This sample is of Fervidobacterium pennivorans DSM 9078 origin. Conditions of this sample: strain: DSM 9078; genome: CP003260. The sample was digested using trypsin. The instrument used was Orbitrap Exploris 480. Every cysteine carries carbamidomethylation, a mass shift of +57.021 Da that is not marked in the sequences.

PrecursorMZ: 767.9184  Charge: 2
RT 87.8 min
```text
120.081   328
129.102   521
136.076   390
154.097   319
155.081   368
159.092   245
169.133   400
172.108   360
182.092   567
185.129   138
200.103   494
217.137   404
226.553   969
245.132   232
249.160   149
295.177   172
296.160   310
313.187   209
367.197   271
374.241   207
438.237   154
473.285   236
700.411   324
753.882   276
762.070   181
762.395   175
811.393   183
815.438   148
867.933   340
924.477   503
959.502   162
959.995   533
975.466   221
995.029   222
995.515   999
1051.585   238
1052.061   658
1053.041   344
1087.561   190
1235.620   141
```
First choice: LMFNTQLEAIKNI
Est. probability: 60%
Peak labels: 120.081 Imm-F, 217.137 a2, 245.132 b2, 374.241 y3
Further peaks fit a co-eluting peptide: QAIAALIDRDFICNQVLQGR [z=3] - 200.103 b2, 313.187 b3, 473.285 y4, 700.411 y6, 1087.561 y9